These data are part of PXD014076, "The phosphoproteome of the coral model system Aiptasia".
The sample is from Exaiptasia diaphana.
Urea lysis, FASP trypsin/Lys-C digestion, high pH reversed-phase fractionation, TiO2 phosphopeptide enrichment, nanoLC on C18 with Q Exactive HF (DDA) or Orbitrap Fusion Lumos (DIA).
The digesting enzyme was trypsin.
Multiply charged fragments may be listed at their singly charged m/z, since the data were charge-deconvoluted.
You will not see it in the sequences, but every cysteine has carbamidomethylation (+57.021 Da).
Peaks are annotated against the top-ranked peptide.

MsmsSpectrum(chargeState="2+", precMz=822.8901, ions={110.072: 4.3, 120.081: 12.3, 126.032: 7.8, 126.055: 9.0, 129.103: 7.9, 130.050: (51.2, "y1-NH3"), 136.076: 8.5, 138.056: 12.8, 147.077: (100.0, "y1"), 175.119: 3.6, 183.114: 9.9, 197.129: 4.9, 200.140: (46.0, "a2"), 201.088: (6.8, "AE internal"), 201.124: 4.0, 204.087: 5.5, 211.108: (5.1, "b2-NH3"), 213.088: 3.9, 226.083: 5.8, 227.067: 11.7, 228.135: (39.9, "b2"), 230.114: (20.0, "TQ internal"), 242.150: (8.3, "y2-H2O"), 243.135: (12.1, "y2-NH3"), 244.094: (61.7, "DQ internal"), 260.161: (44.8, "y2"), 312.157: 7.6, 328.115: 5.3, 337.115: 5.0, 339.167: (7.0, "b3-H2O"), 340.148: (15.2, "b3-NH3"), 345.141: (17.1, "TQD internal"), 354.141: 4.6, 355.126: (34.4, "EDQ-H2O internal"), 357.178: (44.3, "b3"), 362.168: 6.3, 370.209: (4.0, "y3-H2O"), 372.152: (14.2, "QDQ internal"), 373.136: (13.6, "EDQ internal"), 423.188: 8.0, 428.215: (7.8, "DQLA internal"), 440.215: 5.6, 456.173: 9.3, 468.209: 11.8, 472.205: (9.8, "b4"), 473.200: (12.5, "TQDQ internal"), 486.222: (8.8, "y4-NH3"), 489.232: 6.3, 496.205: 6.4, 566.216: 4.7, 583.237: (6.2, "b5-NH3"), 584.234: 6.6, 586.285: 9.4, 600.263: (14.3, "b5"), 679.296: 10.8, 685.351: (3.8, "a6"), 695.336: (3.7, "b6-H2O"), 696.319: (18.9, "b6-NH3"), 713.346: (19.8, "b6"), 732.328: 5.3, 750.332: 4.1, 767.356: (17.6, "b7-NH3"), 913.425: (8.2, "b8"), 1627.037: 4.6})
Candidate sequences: {"NLEDQLAETQDQLQ": 0.99}
Mods: none
Elemental formula: C67H109N19O29
Calculated mass: 1643.7639 Da
Mass error: +1.1 ppm
Species: Exaiptasia diaphana
Measured neutral mass: 1643.766 Da
Specificity: one end was not made by the enzyme
Order not shown by the fragments: N1-L2, A7-E8, T9-Q12